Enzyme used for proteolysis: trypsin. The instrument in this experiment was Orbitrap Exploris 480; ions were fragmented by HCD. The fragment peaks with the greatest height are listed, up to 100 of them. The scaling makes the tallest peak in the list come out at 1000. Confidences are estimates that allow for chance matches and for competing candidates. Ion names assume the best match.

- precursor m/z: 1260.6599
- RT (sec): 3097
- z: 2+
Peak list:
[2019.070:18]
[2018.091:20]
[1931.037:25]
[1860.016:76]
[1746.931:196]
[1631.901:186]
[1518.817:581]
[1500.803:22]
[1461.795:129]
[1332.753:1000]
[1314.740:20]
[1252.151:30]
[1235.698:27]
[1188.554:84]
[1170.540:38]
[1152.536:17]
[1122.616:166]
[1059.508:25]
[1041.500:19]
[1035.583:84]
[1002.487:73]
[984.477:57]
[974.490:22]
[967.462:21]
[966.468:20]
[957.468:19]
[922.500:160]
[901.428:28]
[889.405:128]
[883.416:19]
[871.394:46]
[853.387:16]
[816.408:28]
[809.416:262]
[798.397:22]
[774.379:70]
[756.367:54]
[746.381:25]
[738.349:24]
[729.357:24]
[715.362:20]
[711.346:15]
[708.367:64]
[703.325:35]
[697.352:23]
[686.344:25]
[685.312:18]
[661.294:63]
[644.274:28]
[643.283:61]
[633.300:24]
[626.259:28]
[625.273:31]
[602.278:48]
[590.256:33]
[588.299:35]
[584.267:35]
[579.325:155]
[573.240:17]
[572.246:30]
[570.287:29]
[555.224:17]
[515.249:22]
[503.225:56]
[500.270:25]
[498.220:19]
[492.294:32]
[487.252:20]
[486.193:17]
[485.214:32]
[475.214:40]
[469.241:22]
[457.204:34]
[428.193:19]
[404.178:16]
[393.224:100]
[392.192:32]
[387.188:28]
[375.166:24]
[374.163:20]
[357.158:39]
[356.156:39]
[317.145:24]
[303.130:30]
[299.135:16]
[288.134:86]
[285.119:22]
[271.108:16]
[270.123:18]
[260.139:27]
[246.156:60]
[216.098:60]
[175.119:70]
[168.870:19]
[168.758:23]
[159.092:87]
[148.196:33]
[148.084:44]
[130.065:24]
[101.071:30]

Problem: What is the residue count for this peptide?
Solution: Residues: 23.

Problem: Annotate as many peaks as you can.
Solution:
175.12 → y1 +R
246.16 → y2 +A
393.22 → y3 +F
492.29 → y4 +V
579.33 → y5 +S
708.37 → y6 +E
809.42 → y7 +T
922.50 → y8 +I
1035.58 → y9 +L
1122.62 → y10 +S
1235.70 → y11 +L
1332.75 → y12 +P
1461.80 → y13 +E
1518.82 → y14 +G
1631.90 → y15 +L
1746.93 → y16 +D
1860.02 → y17 +L
1931.04 → y18 +A
2018.09 → y19 +S
288.13 → b2 +WT
375.17 → b3 +S
503.23 → b4 +Q
590.26 → b5 +S
661.29 → b6 +A
774.38 → b7 +L
889.41 → b8 +D
1002.49 → b9 +L
1059.51 → b10 +G
1188.55 → b11 +E
1314.74 → y12-H2O
1500.80 → y14-H2O
270.12 → b2-H2O
357.16 → b3-H2O
485.21 → b4-H2O
486.19 → b4-NH3
572.25 → b5-H2O
643.28 → b6-H2O
644.27 → b6-NH3
756.37 → b7-H2O
871.39 → b8-H2O
984.48 → b9-H2O
1041.50 → b10-H2O
1170.54 → b11-H2O
260.14 → a2
633.30 → a6
746.38 → a7
974.49 → a9
1252.15 → precursor-NH3^2
216.10 → int(SQ)
285.12 → int(SQS-H2O)
299.14 → int(TSQ-H2O)
303.13 → int(SQS)
317.15 → int(TSQ)
387.19 → int(SALD)
404.18 → int(TSQS)
101.07 → imm(Q)
159.09 → imm(W)

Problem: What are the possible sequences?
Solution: WTSQSALDLGEPLSLITESVFAR, 90%

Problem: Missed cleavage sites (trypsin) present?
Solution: None were missed.

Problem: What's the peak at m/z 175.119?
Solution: m/z 175.119 represents y1, namely the last residue (R), charge 1+.

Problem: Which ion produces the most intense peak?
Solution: Ion: y12. m/z: 1332.753. Corresponds to the last 12 residues (PLSLITESVFAR), charge 1+.

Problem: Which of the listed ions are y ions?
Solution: y1, y2, y3, y4, y5, y6, y7, y8, y9, y10, y11, y12, y13, y14, y15, y16, y17, y18 and y19.